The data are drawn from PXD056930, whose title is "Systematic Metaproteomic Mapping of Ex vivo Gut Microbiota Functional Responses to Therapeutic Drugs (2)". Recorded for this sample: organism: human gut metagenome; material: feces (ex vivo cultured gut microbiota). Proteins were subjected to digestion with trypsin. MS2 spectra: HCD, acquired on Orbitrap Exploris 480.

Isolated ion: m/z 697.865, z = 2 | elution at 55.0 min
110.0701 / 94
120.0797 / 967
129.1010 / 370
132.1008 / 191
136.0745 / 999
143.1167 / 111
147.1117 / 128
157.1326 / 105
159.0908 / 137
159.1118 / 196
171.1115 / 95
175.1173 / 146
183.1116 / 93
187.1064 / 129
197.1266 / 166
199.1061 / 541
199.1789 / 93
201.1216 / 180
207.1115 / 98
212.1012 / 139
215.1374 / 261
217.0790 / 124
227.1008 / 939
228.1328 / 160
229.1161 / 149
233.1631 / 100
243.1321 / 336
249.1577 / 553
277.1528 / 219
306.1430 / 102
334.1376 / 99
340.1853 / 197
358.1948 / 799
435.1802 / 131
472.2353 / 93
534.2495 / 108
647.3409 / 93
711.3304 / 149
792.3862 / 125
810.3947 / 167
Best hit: YLTGFEVLNPEL
Match confidence: 0.99
Competing matches: n/a
Mods: none; Chemical formula: C66H99N13O20; Monoisotopic mass: 1393.7129 Da; Intensity explained: 76%; Cleavages seen: 6 of 11; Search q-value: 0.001; Measured neutral mass: 1393.715 Da; Cleavage: one end was not made by the enzyme; Stretches of unproven order: Y1-L2, T3-E6, P10-E11
Annotation: 120.0797 imm F, 132.1008 y(1), 136.0745 imm Y, 197.1266 internal LT-18, 199.1061 internal PE-28, 201.1216 internal EV-28, 212.1012 internal NP, 215.1374 internal LT, 227.1008 internal PE, 228.1328 internal LN, 229.1161 internal EV, 243.1321 y(2)-18, 249.1577 a(2), 277.1528 b(2), 306.1430 internal TGF, 334.1376 internal GFE, 340.1853 y(3)-18, 358.1948 y(3), 472.2353 y(4), 711.3304 b(6), 792.3862 b(7)-18, 810.3947 b(7)